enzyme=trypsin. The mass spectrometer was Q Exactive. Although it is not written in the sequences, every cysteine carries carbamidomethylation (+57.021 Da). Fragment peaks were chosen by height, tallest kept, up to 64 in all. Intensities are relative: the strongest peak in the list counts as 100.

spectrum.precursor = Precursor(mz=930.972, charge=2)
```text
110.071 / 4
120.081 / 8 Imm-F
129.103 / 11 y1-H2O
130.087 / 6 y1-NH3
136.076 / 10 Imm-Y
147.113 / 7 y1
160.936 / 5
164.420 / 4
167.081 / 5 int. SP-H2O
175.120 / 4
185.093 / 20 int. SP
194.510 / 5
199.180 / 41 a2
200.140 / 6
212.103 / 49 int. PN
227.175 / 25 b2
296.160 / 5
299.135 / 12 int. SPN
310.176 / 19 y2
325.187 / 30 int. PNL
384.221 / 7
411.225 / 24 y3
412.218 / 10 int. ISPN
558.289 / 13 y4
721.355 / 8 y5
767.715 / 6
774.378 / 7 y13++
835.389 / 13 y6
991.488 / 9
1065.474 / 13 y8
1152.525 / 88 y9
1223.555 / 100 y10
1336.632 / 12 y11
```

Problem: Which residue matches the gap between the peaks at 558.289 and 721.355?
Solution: The gap is 163.066, which matches tyrosine (Y), residue mass 163.063.

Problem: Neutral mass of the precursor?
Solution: Take the m/z, subtract 1.00728, multiply what remains by 2, and you get 1859.929 Da.

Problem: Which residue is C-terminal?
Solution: Lysine, K.

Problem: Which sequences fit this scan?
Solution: LISPNLASTENYFTYK (99%)

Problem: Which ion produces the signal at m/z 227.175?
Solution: The peak at m/z 227.175 comes from b2, that is, the first 2 residues (LI), charge 1+.

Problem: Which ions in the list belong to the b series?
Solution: b2.